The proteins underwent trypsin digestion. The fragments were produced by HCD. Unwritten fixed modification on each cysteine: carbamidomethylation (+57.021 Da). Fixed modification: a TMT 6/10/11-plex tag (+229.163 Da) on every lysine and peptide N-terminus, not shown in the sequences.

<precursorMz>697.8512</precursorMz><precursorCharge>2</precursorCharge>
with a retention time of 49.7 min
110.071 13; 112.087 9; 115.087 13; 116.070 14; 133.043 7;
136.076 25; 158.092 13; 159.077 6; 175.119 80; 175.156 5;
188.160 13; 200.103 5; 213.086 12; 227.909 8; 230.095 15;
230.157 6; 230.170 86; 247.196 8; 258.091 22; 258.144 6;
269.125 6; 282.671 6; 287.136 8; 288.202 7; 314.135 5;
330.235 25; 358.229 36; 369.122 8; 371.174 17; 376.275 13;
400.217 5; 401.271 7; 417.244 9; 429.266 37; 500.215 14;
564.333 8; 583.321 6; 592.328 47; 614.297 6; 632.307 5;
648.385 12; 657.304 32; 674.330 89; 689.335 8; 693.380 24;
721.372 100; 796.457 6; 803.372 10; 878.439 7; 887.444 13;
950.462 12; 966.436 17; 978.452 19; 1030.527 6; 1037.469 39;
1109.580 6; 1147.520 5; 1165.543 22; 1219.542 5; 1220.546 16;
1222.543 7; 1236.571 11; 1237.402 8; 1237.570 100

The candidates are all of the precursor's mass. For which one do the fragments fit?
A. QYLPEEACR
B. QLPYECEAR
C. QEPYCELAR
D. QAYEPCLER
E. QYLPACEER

Choice D, QAYEPCLER.

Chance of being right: 0.99
Assignments:
112.087,imm. R-NH3
133.043,imm. C(cam)
136.076,imm. Y
158.092,y1-NH3
175.119,y1
230.095,int(PC-CO)
230.170,tag ion
258.091,int(PC)
287.136,y2-NH3
330.235,a1
358.229,b1
371.174,int(PCL)
400.217,y3-NH3
401.271,a2
417.244,y3
429.266,b2
500.215,int(EPCL)
564.333,a3
592.328,b3
657.304,y5-NH3
674.330,y5
689.335,precursor-NH3++
693.380,a4
721.372,b4
803.372,y6
950.462,a6
966.436,y7
978.452,b6
1037.469,y8